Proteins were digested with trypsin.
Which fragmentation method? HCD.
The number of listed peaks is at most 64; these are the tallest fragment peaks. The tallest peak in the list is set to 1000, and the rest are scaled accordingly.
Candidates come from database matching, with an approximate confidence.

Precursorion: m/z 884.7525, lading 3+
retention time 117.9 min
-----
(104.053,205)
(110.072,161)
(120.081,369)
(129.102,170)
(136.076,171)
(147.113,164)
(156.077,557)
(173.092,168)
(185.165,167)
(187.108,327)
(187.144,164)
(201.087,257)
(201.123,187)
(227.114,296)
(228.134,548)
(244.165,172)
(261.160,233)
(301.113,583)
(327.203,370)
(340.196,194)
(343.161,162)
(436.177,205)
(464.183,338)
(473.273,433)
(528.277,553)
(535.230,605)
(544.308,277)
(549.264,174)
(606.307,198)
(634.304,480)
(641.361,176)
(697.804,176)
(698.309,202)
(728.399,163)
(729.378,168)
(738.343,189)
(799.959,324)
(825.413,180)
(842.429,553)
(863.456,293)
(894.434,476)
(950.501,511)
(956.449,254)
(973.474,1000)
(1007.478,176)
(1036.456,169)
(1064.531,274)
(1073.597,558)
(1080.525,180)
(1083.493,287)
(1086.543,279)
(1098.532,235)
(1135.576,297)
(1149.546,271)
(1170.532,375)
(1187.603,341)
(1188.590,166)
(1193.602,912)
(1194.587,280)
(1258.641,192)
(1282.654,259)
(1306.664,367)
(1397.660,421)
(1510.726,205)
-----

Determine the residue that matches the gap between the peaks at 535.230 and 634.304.
Measured gap 99.074 versus residue mass 99.068: a match to valine (V).

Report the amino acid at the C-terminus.
Histidine (H)

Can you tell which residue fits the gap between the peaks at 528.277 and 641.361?
Delta = 113.084; match: leucine or isoleucine (L/I) (residue mass 113.084).

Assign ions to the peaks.
156.077 y1; 227.114 y2; 340.196 y3; 528.277 y5; 641.361 y6; 728.399 y7; 842.429 y8; 973.474 y9; 1086.543 y10; 1187.603 y11; 1258.641 y12; 228.134 b3; 535.230 b5; 634.304 b6; 825.413 y8-NH3; 956.449 y9-NH3; 606.307 a6; 301.113 internal GNE; 104.053 imm M; 110.072 imm H; 120.081 imm F

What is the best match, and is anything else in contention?
VAGC(cam)FVSTGTGGGNEATIMNSLSTLAH
How sure: 99%
Other candidates: n/a

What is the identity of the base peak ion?
m/z 973.474 is assigned as y9, that is, the last 9 residues (MNSLSTLAH), charge 1+.

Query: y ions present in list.
y1, y2, y3, y5, y6, y7, y8, y9, y10, y11 and y12.

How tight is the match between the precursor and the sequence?
Theoretical m/z = 884.7513, thus error = +1.4 ppm.

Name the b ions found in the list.
b3, b5 and b6.